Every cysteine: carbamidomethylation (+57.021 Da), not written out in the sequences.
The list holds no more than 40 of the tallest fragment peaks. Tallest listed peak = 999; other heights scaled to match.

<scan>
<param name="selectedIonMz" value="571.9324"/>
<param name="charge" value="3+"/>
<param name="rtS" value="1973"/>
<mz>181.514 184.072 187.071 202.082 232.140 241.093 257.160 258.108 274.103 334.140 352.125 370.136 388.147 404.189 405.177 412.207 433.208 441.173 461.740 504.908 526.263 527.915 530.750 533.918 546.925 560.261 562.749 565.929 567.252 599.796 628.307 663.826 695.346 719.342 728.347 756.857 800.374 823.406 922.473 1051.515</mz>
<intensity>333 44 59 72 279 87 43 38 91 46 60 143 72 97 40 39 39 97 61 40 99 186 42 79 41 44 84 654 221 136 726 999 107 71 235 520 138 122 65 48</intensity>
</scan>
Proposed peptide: GGSGEAGFEVQKYGDGR (prob. 99%)
Molecular formula: C72H108N22O27 | Theoretical neutral mass: 1712.7754 Da | Precursor error: -0.0 ppm | Share of listed intensity explained: 88% | Protein: Uncharacterized protein (CHLRE_01g058886v5, A0A2K3E8F6) | Residues: 48-64 | Measured neutral mass: 1712.775 Da | Residues the ladder does not order: G14-D15, G16-R17
Annotated peaks:
184.072,b3-18
187.071,internal GE
202.082,b3
232.140,y2
241.093,b4-18
257.160,internal QK
258.108,internal GEA
274.103,internal SGE
334.140,internal GFE
370.136,b5-18
388.147,b5
404.189,y4
405.177,internal EAGF
412.207,y7^2
433.208,internal GFEV
441.173,b6-18
461.740,y8^2
504.908,y14^3
526.263,y9^2
533.918,y15^3
565.929,precursor-18^3
567.252,y5
599.796,y10^2
628.307,y11^2
663.826,y12^2
695.346,y6
719.342,y13-18^2
728.347,y13^2
756.857,y14^2
800.374,y15^2
823.406,y7
922.473,y8
1051.515,y9

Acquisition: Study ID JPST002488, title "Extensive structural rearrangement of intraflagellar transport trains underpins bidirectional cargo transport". The sample originates from Chlamydomonas reinhardtii. Enzyme used for proteolysis: trypsin. Analysis was carried out on Orbitrap Eclipse.